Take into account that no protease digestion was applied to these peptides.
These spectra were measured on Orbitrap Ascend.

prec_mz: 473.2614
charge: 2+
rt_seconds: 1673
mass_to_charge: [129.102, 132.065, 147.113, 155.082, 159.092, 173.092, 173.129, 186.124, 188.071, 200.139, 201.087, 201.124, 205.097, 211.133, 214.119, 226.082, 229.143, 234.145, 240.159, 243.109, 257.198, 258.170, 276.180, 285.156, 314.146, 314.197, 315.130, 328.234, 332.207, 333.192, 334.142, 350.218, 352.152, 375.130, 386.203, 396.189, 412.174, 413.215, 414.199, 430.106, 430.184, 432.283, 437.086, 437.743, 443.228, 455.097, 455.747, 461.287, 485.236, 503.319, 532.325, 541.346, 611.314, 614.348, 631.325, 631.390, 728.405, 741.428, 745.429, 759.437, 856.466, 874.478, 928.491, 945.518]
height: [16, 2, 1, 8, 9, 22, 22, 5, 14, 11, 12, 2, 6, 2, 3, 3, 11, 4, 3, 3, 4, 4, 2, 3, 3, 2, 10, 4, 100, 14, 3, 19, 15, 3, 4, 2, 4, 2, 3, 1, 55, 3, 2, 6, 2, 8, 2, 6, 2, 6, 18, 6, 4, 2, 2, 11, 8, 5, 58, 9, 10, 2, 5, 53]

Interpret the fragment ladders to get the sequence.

The precursor's neutral mass is 944.508 Da, given m/z 473.2614 and charge 2+.

Starting from water plus a proton (19.018), the y series reads from the C-terminus:
y1 205.097: +186.079 = W
y2 333.192: +128.095 = K
y3 461.287: +128.095 = K
y4 532.325: +71.038 = A
y5 631.390: +99.065 = V
y6 745.429: +114.039 = N
y7 874.478: +129.049 = E
Delta mass, final y ion to intact peptide (MH+): 71.04 = A

The b series is read from the N-terminus and starts from a proton (1.007):
b2 201.087: +200.080 = a gap that may be A + E, or C + P (this step gives no order)
b3 315.130: +114.043 = N
b4 414.199: +99.069 = V
b5 485.236: +71.037 = A
b7 741.428: +256.192 = a mass that would fit K + K
Going from the last b ion to the whole peptide (MH+ minus water): 186.08 = W

The peptide in the match is AENVAKKW, at 944.508 Da by calculation.

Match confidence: 0.99
Fragment ions: y1 +W (205.097); y2 +K (333.192); y3 +K (461.287); y4 +A (532.325); y5 +V (631.390); y6 +N (745.429); y7 +E (874.478); y7^2 (437.743); b2 +AE (201.087); b3 +N (315.130); b4 +V (414.199); b5 +A (485.236); b7 +KK (741.428); y6-NH3 (728.405); y7-H2O (856.466); b4-H2O (396.189); a2 (173.092); a4 (386.203); p (945.518); int(NVA) (285.156); int(AKK) (328.234); immonium W (159.092)